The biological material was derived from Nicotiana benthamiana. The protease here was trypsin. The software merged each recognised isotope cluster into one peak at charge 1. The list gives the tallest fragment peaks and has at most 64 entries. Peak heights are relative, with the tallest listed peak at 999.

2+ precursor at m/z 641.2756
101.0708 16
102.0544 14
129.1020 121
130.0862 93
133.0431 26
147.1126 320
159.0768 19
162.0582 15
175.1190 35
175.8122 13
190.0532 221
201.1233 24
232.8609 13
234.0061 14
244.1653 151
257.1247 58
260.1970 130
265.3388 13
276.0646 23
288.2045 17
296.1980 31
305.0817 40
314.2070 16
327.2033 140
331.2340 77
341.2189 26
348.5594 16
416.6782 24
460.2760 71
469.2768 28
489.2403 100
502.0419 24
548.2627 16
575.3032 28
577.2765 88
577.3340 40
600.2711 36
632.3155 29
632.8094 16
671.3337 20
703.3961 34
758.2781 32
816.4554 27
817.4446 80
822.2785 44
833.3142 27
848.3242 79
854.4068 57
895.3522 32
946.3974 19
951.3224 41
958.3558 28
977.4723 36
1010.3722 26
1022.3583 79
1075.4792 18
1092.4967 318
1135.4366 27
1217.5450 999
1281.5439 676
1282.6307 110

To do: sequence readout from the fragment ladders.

Precursor record: m/z 641.2756 | charge 2+ | neutral mass 1280.537 Da.

y ladder from the C-terminus, baseline water + proton = 19.018:
y1 147.1126: +128.0948 = K
y2 260.1970: +113.0844 = L/I
y3 331.2340: +71.0370 = A
y4 460.2760: +129.0420 = E
y5 575.3032: +115.0272 = D
y6 703.3961: +128.0929 = K
y7 817.4446: +114.0485 = N
y8 977.4723: +160.0277 = C(+57.02)
y9 1092.4967: +115.0244 = D
Taking the last y ion from MH+ leaves 189.05 = M(+15.99) with the terminal +42.01

Here is the b series, read from the N-terminus and starting from a proton (1.007):
b1 190.0532: +189.0459 = M(+15.99) with the terminal +42.01
b2 305.0817: +115.0285 = D
b? 822.2785: +517.1968 = a gap (residues unknown)
b? 951.3224: +129.0439 = E
b? 1022.3583: +71.0359 = A
b? 1135.4366: +113.0783 = L/I
What remains between the final b ion and the whole peptide (MH+, less water)? 128.10 = K

The peptide that matches is [Acetyl]-M[Oxidation]DC[Carbamidomethyl]NKDEALK, with a calculated mass of 1280.538 Da. The mass differences alone cannot distinguish L from I.

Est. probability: 0.99
Fragment assignments:
1281.5439  prec
147.1126  y1
1092.4967  y9
190.0532  b1
260.1970  y2
129.1020  y1-H2O
489.2403  y8++
130.0862  y1-NH3
817.4446  y7
1022.3583  b8
331.2340  y3
460.2760  y4
822.2785  b6
951.3224  b7
305.0817  b2
977.4723  y8
703.3961  y6
758.2781  b6-CH4SO
958.3558  b8-CH4SO
575.3032  y5
1135.4366  b9
133.0431  immonium C(cam)
1075.4792  y9-NH3
314.2070  y3-NH3
162.0582  a1
102.0544  immonium E